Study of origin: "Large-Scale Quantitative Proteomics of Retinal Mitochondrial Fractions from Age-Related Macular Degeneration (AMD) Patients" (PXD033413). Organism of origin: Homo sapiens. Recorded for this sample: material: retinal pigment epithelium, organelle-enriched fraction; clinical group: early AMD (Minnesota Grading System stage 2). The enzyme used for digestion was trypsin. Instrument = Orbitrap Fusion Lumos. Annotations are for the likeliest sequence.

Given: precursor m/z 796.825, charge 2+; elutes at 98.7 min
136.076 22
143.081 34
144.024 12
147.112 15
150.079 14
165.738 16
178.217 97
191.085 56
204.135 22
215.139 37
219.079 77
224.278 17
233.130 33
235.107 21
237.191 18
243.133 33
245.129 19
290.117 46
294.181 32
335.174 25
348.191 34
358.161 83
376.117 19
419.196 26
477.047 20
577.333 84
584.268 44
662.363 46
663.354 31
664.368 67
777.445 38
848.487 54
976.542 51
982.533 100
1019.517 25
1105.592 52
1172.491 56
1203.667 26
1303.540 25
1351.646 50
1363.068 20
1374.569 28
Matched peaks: y1 +K = 147.112, y2 +G = 204.135, y3 +M = 335.174, y10 = 1172.491, y11 +M = 1303.540, y12 +A = 1374.569, b2 +SM = 219.079, b3 +A = 290.117, a2 = 191.085
Interpretation: SMAMSEDFVMEMGK [very likely]
PTMs: none
Calculated mass: 1591.6391 Da
Source protein: Low-density lipoprotein receptor-related protein 2 (LRP2, P98164)
Residues: 4503-4516
Organism: Homo sapiens
Measured neutral mass: 1591.635 Da